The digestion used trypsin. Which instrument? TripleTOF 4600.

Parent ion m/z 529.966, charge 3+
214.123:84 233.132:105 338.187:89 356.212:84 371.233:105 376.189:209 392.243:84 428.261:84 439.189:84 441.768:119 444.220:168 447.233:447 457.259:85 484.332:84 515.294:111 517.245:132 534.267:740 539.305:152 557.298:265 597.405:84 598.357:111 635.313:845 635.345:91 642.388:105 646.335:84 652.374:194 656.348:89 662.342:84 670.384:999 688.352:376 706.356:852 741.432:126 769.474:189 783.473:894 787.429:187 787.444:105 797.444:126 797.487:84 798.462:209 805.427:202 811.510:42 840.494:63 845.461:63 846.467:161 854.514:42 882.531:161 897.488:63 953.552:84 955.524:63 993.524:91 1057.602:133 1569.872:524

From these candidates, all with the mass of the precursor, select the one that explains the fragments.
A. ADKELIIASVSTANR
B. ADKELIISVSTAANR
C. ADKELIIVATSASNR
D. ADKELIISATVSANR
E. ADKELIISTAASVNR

Choice C (ADKELIIVATSASNR). Count of matched b and y ions: 5 for A, 4 for B, 12 for C, 5 for D and 4 for E.

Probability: 99%
Annotated peaks: 670.384 (b6), 783.473 (b7), 706.356 (y7), 635.313 (y6), 534.267 (y5), 447.233 (y4), 688.352 (y7-H2O), 557.298 (b5), 376.189 (y3), 805.427 (y8), 652.374 (b6-H2O), 444.220 (b4), 882.531 (b8), 517.245 (y5-NH3), 441.768 (b8++), 371.233 (int KEL), 642.388 (a6), 392.243 (b7++), 953.552 (b9)